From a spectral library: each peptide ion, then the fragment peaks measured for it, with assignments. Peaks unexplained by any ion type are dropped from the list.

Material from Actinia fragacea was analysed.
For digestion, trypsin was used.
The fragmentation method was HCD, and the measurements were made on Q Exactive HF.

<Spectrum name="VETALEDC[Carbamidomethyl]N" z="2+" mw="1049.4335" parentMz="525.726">
<mass_to_charge>102.056 133.043 133.061 201.124 229.119 275.081 276.065 284.125 286.177 293.092 302.135 312.156 330.166 358.161 383.193 387.097 401.204 405.110 408.118 415.220 486.293 496.279 514.288</mass_to_charge>
<rel>20 40 100 32 35 7 49 11 14 31 11 15 16 10 20 15 16 5 9 13 8 6 9</rel>
<ann>"imm(E)" "imm(C(cam))" "y1" "a2" "b2" "y2-H2O" "y2-NH3" "internal ETA-H2O" "internal TAL" "y2" "internal ETA" "b3-H2O" "b3" "internal LED" "b4-H2O" "internal EDC[Carbamidomethyl]-H2O" "b4" "internal EDC[Carbamidomethyl]" "y3" "internal ETAL" "a5" "b5-H2O" "b5"</ann>
</Spectrum>
Probability: 0.99

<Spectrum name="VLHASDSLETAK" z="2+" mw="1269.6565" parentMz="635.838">
<mass_to_charge>102.056 110.072 129.103 130.087 147.113 181.109 185.165 209.104 215.139 218.150 243.134 251.151 319.198 350.219 421.257 520.756 529.760 586.299 648.357 763.382 850.417 921.452 952.470 1058.511</mass_to_charge>
<rel>11 61 44 14 30 9 14 25 14 11 10 7 17 41 7 13 100 16 9 6 39 57 6 15</rel>
<ann>"imm(E)" "imm(H)" "y1-H2O" "y1-NH3" "y1" "internal HA-CO" "a2" "internal HA" "internal LE-CO" "y2" "internal LE" "internal LH" "y3" "b3" "b4" "y10-H2O^2" "y10^2" "y11^2" "y6" "y7" "y8" "y9" "b9" "y10"</ann>
</Spectrum>
Probability: 0.99

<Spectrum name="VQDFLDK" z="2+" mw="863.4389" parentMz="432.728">
<mass_to_charge>101.072 120.081 129.103 130.087 147.113 200.140 211.108 228.134 235.108 244.093 244.129 262.140 263.103 319.161 374.187 375.224 376.187 391.161 522.293 637.319 747.367 748.351 765.376</mass_to_charge>
<rel>11 97 99 60 100 10 27 32 27 21 10 95 40 14 14 44 16 23 47 86 17 83 48</rel>
<ann>"imm(Q)" "imm(F)" "y1-H2O" "y1-NH3" "y1" "a2" "b2-NH3" "b2" "internal DF-CO" "internal QD" "y2-H2O" "y2" "internal DF" "y5^2" "y6-H2O^2" "y3" "internal DFL" "internal QDF" "y4" "y5" "y6-H2O" "y6-NH3" "y6"</ann>
</Spectrum>
Probability: 0.99

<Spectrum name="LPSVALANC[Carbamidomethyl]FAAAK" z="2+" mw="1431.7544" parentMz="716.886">
<mass_to_charge>120.081 129.103 130.087 133.043 143.118 147.113 157.097 167.082 171.113 183.149 185.092 200.140 201.123 211.144 218.150 258.145 266.151 280.166 284.160 289.187 298.177 355.198 360.224 369.249 379.233 397.244 440.286 468.281 660.337 667.321 781.365 852.404 965.487 1036.523 1135.588 1222.624</mass_to_charge>
<rel>74 80 33 19 21 68 18 20 16 46 42 37 15 35 18 15 33 23 31 17 33 48 21 18 14 14 17 30 24 12 52 94 64 100 27 55</rel>
<ann>"imm(F)" "y1-H2O" "y1-NH3" "imm(C(cam))" "internal VA-CO" "y1" "internal PS-CO" "internal PS-H2O" "internal VA" "a2" "internal PS" "y2-H2O" "y2-NH3" "b2" "y2" "internal SVA" "internal PSV-H2O" "b3-H2O" "internal PSV" "y3" "b3" "internal PSVA" "y4" "a4" "b4-H2O" "b4" "a5" "b5" "y13^2" "y6" "y7" "y8" "y9" "y10" "y11" "y12"</ann>
</Spectrum>
Probability: 0.99